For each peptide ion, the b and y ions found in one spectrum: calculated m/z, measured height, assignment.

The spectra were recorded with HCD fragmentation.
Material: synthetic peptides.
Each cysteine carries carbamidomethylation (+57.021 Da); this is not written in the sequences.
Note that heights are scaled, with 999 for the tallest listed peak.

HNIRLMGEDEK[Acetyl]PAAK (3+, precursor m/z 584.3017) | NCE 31
147.113 220 y1
218.150 210 y2
252.109 150 b2
261.151 50 b4++
289.187 50 y3
317.693 30 b5++
383.213 60 b6++
386.240 390 y4
411.724 40 b7++
476.245 80 b8++
521.294 20 b4
533.759 260 b9++
556.345 90 y5
598.280 200 b10++
634.378 20 b5
683.333 819 b11++
685.388 100 y6
693.856 50 y12++
731.859 90 b12++
750.398 370 y13++
765.419 40 b6
767.378 190 b13++
800.415 80 y7
802.896 60 b14++
807.419 999 y14++
822.440 20 b7
929.457 80 y8
951.483 30 b8
986.479 80 y9
1066.510 60 b9
1117.519 20 y10
1195.552 110 b10
1230.604 10 y11
1365.658 90 b11

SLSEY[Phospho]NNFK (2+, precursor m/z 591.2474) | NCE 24
147.113 30 y1
201.123 320 b2
288.155 50 b3
294.181 20 y2
408.224 10 y3
447.673 10 y6++
491.189 709 y7++
522.267 30 y4
547.731 70 y8++
765.297 160 y5
894.339 150 y6
981.371 999 y7

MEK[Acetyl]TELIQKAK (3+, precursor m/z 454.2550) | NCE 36
147.113 509 y1
218.150 729 y2
261.090 250 b2
346.245 819 y3
431.196 849 b3
465.785 40 y8++
474.303 999 y4
532.244 290 b4
550.837 50 y9++
587.388 869 y5
661.286 270 b5
700.472 370 y6
829.514 280 y7
930.562 390 y8

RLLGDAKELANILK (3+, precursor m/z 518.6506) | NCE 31
147.113 270 y1
260.197 160 y2
270.192 20 b2
373.281 30 y3
377.732 20 b7++
383.277 40 b3
440.298 30 b4
442.253 230 b8++
464.795 110 y8++
487.324 50 y4
498.795 80 b9++
500.314 519 y9++
534.314 50 b10++
555.325 999 b5
558.361 190 y5
591.336 150 b11++
626.362 350 b6
647.878 130 b12++
671.445 220 y6
704.420 30 b13++
754.457 60 b7
800.488 320 y7
883.500 20 b8
928.583 10 y8

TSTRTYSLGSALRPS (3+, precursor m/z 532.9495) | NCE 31
106.050 190 y1
189.087 110 b2
203.103 220 y2
272.166 50 y5++
315.682 30 y6++
344.193 20 y7++
355.677 20 b6++
359.204 170 y3
399.193 60 b7++
446.236 90 b4
455.735 20 b8++
472.288 500 y4
543.325 390 y5
547.283 210 b5
630.357 370 y6
654.357 20 y12++
687.378 999 y7
697.873 90 b13++
704.881 200 y13++
710.347 90 b6
746.399 110 b14++
748.397 110 y14++
797.379 420 b7
800.462 70 y8
887.495 30 y9
910.463 130 b8
967.484 70 b9

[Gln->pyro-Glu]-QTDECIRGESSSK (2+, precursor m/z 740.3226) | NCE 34
147.113 819 y1
213.087 50 b2
234.145 999 y2
321.177 400 y3
328.114 200 b3
408.209 539 y4
432.233 30 y8++
443.690 10 b7++
457.157 370 b4
512.248 260 y9++
536.722 10 b9++
537.251 40 y5
576.769 609 y10++
580.238 20 b10++
594.273 290 y6
617.187 140 b5
634.283 120 y11++
684.807 20 y12++
730.271 30 b6
750.374 310 y7
863.458 130 y8
886.372 210 b7
943.394 80 b8
1023.489 150 y9
1072.436 440 b9
1152.531 30 y10
1159.468 240 b10
1246.500 310 b11
1267.558 20 y11
1333.532 250 b12